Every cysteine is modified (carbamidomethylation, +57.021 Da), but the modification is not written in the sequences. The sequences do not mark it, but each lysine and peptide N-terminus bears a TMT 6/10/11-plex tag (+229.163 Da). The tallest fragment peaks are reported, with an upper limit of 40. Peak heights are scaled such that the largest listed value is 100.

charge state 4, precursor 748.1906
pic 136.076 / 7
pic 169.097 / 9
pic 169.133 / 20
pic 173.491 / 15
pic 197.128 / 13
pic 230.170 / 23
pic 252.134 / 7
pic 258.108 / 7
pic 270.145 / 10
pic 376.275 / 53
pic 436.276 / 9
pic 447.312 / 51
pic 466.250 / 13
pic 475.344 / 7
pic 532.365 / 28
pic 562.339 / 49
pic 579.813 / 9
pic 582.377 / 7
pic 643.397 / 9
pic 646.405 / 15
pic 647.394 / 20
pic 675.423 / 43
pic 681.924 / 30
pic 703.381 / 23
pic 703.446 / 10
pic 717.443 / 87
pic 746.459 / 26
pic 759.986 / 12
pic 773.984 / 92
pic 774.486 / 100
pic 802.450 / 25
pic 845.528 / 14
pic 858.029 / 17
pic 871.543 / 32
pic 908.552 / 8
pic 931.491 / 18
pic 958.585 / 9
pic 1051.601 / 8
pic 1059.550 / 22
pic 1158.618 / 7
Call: GVAGALRPLVQAALPATSESPVLDAK (0.99)
Modified residues: only the fixed ones
Formula: C128[13C]8H231N33[15N]2O39
Calculated monoisotopic mass: 2988.7378 Da
Share of listed intensity explained: 72%
Cleavages seen: 14 of 25
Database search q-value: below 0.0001
Order taken from the database: G1-V10, P15-A16, S18-E19
Ions assigned: y1 at 376.275, y2 at 447.312, y3 at 562.339, y4 at 675.423, y5 at 774.486, y6 at 871.543, y6++ at 436.276, y7 at 958.585, b10++ at 582.377, b11++ at 646.405, b12++ at 681.924, b13++ at 717.443, b14++ at 773.984, b16++ at 858.029, b17++ at 908.552, b20-NH3++ at 1051.601, internal PA at 169.097, internal PV-CO at 169.133, internal PV at 197.128, internal PAT-H2O at 252.134, internal PAT at 270.145, cleaved tag at 230.170

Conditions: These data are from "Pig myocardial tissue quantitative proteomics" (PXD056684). Organism of origin: Sus scrofa domesticus. Experimental condition: strain: Large White; material: myocardial tissue. Cleavage enzyme: trypsin. Setup: Orbitrap Fusion, HCD.